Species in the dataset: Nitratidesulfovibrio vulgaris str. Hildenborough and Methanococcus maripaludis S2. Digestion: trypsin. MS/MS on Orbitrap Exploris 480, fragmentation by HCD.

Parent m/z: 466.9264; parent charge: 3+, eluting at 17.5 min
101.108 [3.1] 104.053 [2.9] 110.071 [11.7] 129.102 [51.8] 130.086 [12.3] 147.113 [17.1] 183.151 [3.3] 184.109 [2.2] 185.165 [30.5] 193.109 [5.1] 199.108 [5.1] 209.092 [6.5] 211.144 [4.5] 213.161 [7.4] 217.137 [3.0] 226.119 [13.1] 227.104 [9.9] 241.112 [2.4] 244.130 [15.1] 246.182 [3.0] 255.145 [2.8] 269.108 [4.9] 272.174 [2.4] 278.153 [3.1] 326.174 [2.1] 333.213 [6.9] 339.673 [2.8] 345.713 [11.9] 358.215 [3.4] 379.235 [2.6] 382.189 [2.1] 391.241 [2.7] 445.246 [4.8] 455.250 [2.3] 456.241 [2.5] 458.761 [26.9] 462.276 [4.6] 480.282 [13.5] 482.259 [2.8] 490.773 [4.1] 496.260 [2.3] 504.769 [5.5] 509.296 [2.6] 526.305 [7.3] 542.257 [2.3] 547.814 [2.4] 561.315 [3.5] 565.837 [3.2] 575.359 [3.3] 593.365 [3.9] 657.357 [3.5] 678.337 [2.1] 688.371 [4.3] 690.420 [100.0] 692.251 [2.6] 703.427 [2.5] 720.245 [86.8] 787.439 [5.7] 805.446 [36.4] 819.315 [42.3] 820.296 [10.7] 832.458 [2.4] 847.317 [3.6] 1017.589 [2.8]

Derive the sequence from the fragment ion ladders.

The precursor m/z of 466.9264 at charge 3+ translates to a neutral mass of 1397.757 Da.

y ladder from the C-terminus, baseline water + proton = 19.018:
y1 147.113: +128.095 = K
y2 278.153: +131.040 = M
y3 391.241: +113.088 = L/I
y4 462.276: +71.035 = A
y5 575.359: +113.083 = L/I
y6 703.427: +128.068 = Q
y7 832.458: +129.031 = E
y9 1017.589: +185.131 = a gap that could be G + K
From the final y ion to the full peptide (MH+): 381.18 = an open gap

b series read N-terminus first; origin at a proton (1.007):
b2 269.108: +268.101 = a gap that could be H + M
b3 382.189: +113.081 = L/I

Together the steps give <gap 268.101>L<gap 185.131>EQLALMK, with each open stretch written as its mass. L stands for leucine or isoleucine, which have the same mass.

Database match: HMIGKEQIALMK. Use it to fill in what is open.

268.101: HM, 268.099 by calculation
185.131: GK, 185.116 by calculation
The peptide's calculated mass is 1397.752 Da.

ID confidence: 99%
Assigned peaks: 101.108 = immonium K; 104.053 = immonium M; 110.071 = immonium H; 129.102 = y1-18; 130.086 = y1-17; 147.113 = y1; 241.112 = a2; 269.108 = b2; 278.153 = y2; 339.673 = b6-18^2; 382.189 = b3; 391.241 = y3; 445.246 = y4-17; 462.276 = y4; 496.260 = b9-17^2; 504.769 = b9^2; 509.296 = y9^2; 561.315 = b10^2; 565.837 = y10^2; 575.359 = y5; 678.337 = b6-18; 703.427 = y6; 832.458 = y7; 1017.589 = y9
Apparently also in the isolation window: KDPIFSVK [z=2] - 244.130 = b2; 246.182 = y2; 333.213 = y3; 480.282 = y4; 593.365 = y5; 688.371 = b6; 690.420 = y6; 787.439 = b7; 805.446 = y7